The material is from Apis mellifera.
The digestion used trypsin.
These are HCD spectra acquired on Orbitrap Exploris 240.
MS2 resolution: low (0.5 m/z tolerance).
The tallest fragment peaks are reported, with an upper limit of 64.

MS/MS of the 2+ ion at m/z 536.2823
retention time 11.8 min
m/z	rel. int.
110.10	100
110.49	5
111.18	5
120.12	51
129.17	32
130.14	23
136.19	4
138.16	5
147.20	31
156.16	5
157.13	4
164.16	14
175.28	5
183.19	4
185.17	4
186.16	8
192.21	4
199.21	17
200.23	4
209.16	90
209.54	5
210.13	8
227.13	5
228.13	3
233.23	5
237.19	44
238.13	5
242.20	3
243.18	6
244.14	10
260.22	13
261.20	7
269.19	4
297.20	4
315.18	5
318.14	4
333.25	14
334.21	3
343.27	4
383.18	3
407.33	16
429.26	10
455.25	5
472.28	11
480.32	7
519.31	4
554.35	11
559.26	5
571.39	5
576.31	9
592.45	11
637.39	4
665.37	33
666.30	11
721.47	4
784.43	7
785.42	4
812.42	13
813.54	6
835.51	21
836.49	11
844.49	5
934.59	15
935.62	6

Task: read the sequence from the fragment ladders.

Precursor record: m/z 536.2823 | charge 2+ | neutral mass 1070.550 Da.

y ladder as read from the C-terminus, with water plus a proton (19.018) as the base:
y1 147.20: +128.18 = K/Q
y2 260.22: +113.02 = L/I
y3 407.33: +147.11 = F
y5 592.45: +185.12 = possibly A + N, or G + K/Q (order not shown)
y6 721.47: +129.02 = E
y7 835.51: +114.04 = N
y8 934.59: +99.08 = V
From: last y ion; to: whole peptide (MH+); difference: 136.97 = H

In the b series, reading runs from the N-terminus and begins at a proton (1.007):
b2 237.19: +236.18 = possibly H + V (order not shown)
b4 480.32: +243.13 = possibly D + K/Q, or E + N, or G + W, or R + S (order not shown)
b6 665.37: +185.05 = possibly A + N, or G + K/Q (order not shown)
b7 812.42: +147.05 = F
The gap from the last b ion to the whole peptide (MH+, less water) is 241.13, which corresponds to possibly K/Q + L/I (order not shown)

What the steps support is HVNE[gap 185.05]FL(K/Q); they leave the rest open. Leu and Ile weigh the same, so both are written L.

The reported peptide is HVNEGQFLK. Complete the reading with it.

GQ accounts for the 185.05 gap (calc. 185.080).
Its calculated mass is 1070.551 Da, and the precursor gives 1070.550.

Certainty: confident, 99%
Fragment annotation: 209.16: a2, 120.12: Imm-F, 237.19: b2, 665.37: b6, 129.17: y1-H2O, 147.20: y1, 835.51: y7, 407.33: y3, 934.59: y8, 333.25: b3-H2O, 260.22: y2, 812.42: b7, 666.30: b6 13C, 836.49: y7 13C, 592.45: y5, 480.32: b4, 784.43: a7, 935.62: y8 13C, 243.18: y2-NH3, 813.54: b7 13C, 637.39: a6, 519.31: b5-H2O, 721.47: y6, 242.20: y2-H2O